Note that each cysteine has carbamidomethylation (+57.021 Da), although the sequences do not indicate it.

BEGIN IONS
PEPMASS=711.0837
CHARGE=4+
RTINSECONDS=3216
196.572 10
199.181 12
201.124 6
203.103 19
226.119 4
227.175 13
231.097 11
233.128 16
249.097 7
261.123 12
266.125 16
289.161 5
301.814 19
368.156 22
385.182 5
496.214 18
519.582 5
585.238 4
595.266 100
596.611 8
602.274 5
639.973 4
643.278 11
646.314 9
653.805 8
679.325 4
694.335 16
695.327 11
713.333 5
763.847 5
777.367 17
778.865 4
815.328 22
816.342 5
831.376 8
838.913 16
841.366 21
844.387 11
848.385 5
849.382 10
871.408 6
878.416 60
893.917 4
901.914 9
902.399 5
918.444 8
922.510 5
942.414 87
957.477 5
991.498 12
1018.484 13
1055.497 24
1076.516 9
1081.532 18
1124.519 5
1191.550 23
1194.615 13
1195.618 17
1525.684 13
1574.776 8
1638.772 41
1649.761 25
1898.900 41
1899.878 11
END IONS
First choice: TEHQFGDKPYLGFEHITM[Oxidation]VPYCR
Assignment confidence: 0.99
Modified residues: oxidation on M18
Theoretical neutral mass: 2840.3051 Da
Precursor error: +0.2 ppm
Intensity explained: 65%
Bonds covered: 14 of 22
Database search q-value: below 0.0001
Protein match: Probable Xaa-Pro aminopeptidase P (SMACR_08089, A0A8S8ZKU6)
Protein positions: 615-637
Precursor neutral mass: 2840.306 Da
Residues whose order the peaks leave open: T1-E2, G6-D7, P9-Y10, G12-E14, P20-R23
Peak identities:
mz,ion
203.103,a2
231.097,b2
233.128,PY-CO internal
261.123,PY internal
266.125,HQ internal
368.156,b3
496.214,b4
595.266,y4
602.274,b10^2
643.278,b5
694.335,y5
777.367,y6-CH4SO
815.328,b7
841.366,y6
878.416,y7-CH4SO
893.917,b15^2
942.414,y7
991.498,y8-CH4SO
1055.497,y8
1525.684,y12
1574.776,y13-CH4SO
1638.772,y13
1649.761,b14
1898.900,y15
1899.878,b16

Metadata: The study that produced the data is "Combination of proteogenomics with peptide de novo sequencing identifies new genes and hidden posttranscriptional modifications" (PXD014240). Biological source: Sordaria macrospora. Conditions of this sample: strain: R19027 (wild type); genotype: wild type; genome: PRJNA391581; material: mycelium; time: 7 days; medium: BMM liquid medium; method: trypsin digestion, pH 8. The protease here was trypsin.